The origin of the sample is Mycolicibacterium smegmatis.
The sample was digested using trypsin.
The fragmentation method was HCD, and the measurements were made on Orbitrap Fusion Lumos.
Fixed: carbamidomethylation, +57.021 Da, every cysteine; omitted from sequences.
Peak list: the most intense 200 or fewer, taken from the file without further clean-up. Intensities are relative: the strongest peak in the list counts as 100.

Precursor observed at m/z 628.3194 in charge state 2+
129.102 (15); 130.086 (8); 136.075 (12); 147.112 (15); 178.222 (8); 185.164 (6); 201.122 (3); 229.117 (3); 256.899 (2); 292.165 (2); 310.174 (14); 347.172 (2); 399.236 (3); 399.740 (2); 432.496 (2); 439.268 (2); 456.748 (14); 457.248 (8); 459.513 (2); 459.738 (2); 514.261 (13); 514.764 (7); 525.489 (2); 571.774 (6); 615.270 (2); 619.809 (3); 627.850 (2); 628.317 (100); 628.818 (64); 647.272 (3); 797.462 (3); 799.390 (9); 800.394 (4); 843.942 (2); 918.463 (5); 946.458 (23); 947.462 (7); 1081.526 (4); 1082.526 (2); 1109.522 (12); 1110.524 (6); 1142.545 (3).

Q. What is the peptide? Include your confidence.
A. LDDDRLAFYK, near certain

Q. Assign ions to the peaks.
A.
* 147.11 = y1+ +K
* 310.17 = y2+ +Y
* 797.46 = y6+
* 399.24 = y6++
* 456.75 = y7++ +D
* 514.26 = y8++ +D
* 1142.55 = y9+ +D
* 571.77 = y9++
* 229.12 = b2+ +LD
* 615.27 = b5+ +DDR
* 799.39 = b7+ +LA
* 946.46 = b8+ +F
* 1109.52 = b9+ +Y
* 129.10 = y1-H2O+
* 130.09 = y1-NH3+
* 292.17 = y2-H2O+
* 201.12 = a2+
* 918.46 = a8+
* 1081.53 = a9+
* 619.81 = prec-NH3++
* 628.32 = prec++
* 136.08 = imm Y
* 399.74 = y6++ M+1
* 457.25 = y7++ M+1
* 514.76 = y8++ M+1
* 628.82 = prec++ M+1
* 800.39 = b7+ M+1
* 947.46 = b8+ M+1
* 1082.53 = a9+ M+1
* 1110.52 = b9+ M+1

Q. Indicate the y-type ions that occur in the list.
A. y1, y2, y6, y7, y8 and y9.

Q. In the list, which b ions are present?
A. b2, b5, b7, b8 and b9.

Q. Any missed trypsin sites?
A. Count: 1. Location: after R5.

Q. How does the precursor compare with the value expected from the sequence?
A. The calculated m/z is 628.3195, so the error is -0.2 ppm.